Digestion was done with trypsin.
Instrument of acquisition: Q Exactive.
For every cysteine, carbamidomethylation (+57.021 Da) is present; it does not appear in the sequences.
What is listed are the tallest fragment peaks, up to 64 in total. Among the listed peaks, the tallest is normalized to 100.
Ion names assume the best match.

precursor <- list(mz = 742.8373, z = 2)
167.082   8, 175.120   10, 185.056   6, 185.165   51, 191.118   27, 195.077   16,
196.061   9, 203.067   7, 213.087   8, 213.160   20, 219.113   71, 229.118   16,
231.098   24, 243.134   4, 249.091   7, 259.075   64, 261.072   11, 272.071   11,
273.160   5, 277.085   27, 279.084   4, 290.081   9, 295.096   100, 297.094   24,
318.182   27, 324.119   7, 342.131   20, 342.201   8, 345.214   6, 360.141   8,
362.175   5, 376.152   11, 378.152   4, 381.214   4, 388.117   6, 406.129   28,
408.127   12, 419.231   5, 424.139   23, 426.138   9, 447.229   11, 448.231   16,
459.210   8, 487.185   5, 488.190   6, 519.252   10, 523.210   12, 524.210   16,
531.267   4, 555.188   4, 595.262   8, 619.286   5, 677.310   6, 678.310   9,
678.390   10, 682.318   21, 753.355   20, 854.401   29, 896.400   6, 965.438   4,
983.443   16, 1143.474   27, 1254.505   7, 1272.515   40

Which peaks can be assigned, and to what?
185.17 (a2), 1272.52 (y10), 854.40 (y7), 1143.47 (y9), 682.32 (y5), 213.16 (b2), 753.36 (y6), 983.44 (y8), 519.25 (y4), 175.12 (y1), 342.20 (b3), 1254.51 (y10-H2O), 965.44 (y8-H2O)

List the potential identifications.
#1 VIECETAYNTER [almost certain]

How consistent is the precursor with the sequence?
Theoretical m/z = 742.8379, thus error = -0.8 ppm.